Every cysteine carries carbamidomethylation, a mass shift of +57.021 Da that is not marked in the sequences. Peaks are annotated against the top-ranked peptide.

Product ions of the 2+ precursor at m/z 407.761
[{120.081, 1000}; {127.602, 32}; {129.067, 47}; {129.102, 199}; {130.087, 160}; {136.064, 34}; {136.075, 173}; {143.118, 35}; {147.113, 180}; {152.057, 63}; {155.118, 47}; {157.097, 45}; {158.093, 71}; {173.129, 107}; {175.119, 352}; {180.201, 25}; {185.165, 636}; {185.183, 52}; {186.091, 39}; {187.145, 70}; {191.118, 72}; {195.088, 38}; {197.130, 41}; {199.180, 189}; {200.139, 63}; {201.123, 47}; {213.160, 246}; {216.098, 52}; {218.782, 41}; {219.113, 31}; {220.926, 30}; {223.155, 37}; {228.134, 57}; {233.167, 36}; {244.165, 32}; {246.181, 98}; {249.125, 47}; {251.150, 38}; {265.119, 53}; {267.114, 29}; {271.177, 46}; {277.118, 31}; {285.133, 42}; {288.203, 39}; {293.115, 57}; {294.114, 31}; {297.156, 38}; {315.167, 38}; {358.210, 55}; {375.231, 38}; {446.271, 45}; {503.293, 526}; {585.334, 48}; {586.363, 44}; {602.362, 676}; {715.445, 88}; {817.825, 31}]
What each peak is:
ion	m/z
y1	175.119
y2	288.203
y3	375.231
y4	446.271
y5	503.293
y6	602.362
y7	715.445
b2	213.160
y1-17	158.093
y2-17	271.177
y3-17	358.210
y6-17	585.334
a2	185.165
int. GA	129.067
int. VG-28	129.102
int. VG	157.097
int. SI-28	173.129
int. SI	201.123
int. GAS	216.098
int. VGA	228.134
int. VGAS	315.167
Call: VLVGASIR (0.99)
Elemental formula: C36H67N11O10
Monoisotopic mass: 813.5072 Da
Cleavages seen: 7 of 7
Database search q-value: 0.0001
From protein: Protoporphyrinogen IX dehydrogenase [quinone] (hemG, B4EWE6)
Order not fixed by the main ion series: none

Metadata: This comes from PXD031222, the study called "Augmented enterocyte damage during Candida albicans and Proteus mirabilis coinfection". Species listed for the study: Candida albicans and Proteus mirabilis HI4320. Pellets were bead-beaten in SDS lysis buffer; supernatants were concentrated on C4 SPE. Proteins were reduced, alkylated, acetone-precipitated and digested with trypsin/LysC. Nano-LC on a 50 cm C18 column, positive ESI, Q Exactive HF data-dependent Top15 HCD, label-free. Sample details: strain: HI4320; medium: KBM cell culture medium; treatment: none (unconditioned medium); time: 5 h. Digestion was done with trypsin. Data acquired on Q Exactive HF.